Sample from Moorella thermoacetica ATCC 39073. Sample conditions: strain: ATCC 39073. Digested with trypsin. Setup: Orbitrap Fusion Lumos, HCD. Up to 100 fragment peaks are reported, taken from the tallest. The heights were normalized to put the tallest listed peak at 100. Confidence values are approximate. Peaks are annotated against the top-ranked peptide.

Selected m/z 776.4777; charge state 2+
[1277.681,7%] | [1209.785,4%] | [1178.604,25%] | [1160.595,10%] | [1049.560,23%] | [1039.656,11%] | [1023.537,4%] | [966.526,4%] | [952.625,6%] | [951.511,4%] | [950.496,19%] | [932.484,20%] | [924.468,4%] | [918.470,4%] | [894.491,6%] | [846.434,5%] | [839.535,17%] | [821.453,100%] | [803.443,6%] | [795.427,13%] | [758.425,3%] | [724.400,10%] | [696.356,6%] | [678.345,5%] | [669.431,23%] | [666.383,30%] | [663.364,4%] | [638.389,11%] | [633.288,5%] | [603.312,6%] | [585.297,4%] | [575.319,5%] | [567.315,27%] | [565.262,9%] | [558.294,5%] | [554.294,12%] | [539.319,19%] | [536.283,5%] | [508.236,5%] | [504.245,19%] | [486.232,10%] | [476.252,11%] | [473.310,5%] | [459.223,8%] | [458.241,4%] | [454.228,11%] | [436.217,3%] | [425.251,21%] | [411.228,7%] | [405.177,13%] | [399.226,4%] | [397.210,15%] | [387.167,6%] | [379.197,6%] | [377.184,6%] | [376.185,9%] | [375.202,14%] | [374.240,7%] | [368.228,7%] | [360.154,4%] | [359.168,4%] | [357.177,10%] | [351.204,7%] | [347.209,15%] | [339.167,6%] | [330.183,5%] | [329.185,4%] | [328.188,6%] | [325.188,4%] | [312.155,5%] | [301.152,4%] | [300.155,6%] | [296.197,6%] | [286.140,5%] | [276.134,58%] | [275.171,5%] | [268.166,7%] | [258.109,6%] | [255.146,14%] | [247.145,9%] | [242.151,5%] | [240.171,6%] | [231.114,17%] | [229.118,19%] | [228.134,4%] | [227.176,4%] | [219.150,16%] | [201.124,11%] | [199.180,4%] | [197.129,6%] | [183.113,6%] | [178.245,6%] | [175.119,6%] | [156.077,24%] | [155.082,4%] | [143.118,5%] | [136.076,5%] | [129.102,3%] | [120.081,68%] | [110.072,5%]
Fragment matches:
129.102 y1-H2O
201.124 y2-NH3
242.151 b3
275.171 y3
325.188 b4-H2O
374.240 y4
473.310 y5
669.431 y7
839.535 y9
952.625 y10
1039.656 y11
Candidate: AAVTGLSLGIPVVVGAK (high, 90%)
Mods: none; Chemical formula: C71H126N18O20; Calculated monoisotopic mass: 1550.9396 Da; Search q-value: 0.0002; Measured neutral mass: 1550.941 Da; Stretches of unproven order: A1-V3, T4-L6, G9-I10, P11-V12, G15-K17